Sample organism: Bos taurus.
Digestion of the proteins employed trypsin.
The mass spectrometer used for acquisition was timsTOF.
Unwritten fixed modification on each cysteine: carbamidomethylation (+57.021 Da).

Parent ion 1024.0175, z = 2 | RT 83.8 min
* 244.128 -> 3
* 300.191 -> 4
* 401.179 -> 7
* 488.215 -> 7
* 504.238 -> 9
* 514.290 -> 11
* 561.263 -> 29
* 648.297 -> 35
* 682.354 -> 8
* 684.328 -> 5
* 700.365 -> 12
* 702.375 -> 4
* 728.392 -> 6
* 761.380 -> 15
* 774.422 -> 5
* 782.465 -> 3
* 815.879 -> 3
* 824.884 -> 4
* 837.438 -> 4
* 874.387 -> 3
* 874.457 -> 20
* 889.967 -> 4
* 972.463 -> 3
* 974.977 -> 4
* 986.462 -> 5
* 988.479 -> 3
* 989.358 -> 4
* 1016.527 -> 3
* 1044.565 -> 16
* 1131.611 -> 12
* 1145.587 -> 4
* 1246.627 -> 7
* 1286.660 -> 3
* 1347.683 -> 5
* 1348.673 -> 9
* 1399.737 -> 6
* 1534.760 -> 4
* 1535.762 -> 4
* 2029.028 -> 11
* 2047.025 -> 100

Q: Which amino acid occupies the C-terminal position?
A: Lysine, K.

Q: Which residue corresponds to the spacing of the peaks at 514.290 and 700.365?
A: The step is 186.075; tryptophan (W) has residue mass 186.079 and matches it.

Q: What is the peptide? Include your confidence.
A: {"VLSVDWTDSGLLLSGGADNK": "high"}

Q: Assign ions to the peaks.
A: 244.128 (y2-17), 300.191 (b3), 401.179 (VDW internal), 488.215 (SVDW internal), 504.238 (y5), 514.290 (b5), 561.263 (y6), 648.297 (y7), 682.354 (b6-18), 700.365 (b6), 761.380 (y8), 815.879 (y16-18^2), 824.884 (y16^2), 874.457 (y9), 1044.565 (y11), 1131.611 (y12), 1246.627 (y13), 1286.660 (b12), 1347.683 (y14), 1399.737 (b13), 2047.025 (prec)

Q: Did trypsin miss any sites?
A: The peptide contains none.

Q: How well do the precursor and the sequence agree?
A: Computed m/z 1024.0208, giving -3.2 ppm error.

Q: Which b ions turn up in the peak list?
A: b3, b5, b6, b12 and b13.